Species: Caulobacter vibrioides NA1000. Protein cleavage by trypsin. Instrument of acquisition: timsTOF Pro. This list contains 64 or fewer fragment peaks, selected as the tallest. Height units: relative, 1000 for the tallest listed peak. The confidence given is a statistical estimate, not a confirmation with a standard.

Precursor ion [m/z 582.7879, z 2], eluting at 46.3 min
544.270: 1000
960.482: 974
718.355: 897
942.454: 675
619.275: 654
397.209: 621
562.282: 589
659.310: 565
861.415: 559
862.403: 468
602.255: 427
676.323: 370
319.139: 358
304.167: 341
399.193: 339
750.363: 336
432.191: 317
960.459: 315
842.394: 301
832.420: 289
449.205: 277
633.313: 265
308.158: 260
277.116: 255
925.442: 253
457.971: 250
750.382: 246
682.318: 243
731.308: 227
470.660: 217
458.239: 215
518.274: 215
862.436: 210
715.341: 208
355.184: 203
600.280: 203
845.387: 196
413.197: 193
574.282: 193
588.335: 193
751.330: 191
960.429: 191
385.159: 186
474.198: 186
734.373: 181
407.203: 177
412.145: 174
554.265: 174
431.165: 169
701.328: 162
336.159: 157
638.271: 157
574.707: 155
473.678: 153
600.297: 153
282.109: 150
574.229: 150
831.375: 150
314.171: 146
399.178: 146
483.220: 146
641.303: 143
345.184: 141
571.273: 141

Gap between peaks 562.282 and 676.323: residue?
A difference of 114.041 is observed; it matches asparagine (N), residue mass 114.043.

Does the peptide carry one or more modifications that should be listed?
None.

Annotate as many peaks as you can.
y2 +VW (304.167) | y6 (750.363) | b5 (562.282) | b6 +N (676.323) | b8 +GQ (861.415) | b9 +V (960.482) | b4-18 (397.209) | b5-18 (544.270) | b6-17 (659.310) | b7-18 (715.341) | b9-18 (942.454) | precursor-17^2 (574.282) | internal FNG (319.139)

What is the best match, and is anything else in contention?
EITAFNGQVW 98%

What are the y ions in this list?
y2 and y6.